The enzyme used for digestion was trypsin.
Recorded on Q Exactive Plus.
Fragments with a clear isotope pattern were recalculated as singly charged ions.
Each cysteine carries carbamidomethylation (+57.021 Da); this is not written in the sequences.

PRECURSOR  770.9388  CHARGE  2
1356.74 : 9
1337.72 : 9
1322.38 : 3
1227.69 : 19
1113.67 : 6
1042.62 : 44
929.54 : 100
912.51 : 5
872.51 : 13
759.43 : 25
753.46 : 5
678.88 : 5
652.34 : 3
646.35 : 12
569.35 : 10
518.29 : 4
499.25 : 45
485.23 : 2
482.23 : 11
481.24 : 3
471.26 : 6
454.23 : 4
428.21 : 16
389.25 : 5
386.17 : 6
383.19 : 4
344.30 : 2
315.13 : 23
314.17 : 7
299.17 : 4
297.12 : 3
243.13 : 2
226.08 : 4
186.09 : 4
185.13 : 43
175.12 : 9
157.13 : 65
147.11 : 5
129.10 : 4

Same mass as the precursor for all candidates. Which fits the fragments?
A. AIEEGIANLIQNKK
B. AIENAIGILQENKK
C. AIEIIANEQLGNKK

B
The matched b and y ions number 7 for A, 16 for B and 7 for C.

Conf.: 99%
Peak labels: 129.10 [y1-H2O], 147.11 [y1], 157.13 [a2], 185.13 [b2], 186.09 [NA internal], 243.13 [IE internal], 297.12 [ENA-H2O internal], 299.17 [NAI internal], 314.17 [b3], 315.13 [ENA internal], 389.25 [y3], 428.21 [b4], 471.26 [a5], 481.24 [b5-H2O], 482.23 [b5-NH3], 485.23 [LQEN internal], 499.25 [b5], 518.29 [y4], 646.35 [y5], 652.34 [b7-NH3], 678.88 [y12++], 759.43 [y6], 872.51 [y7], 912.51 [y8-NH3], 929.54 [y8], 1042.62 [y9], 1113.67 [y10], 1227.69 [y11], 1356.74 [y12]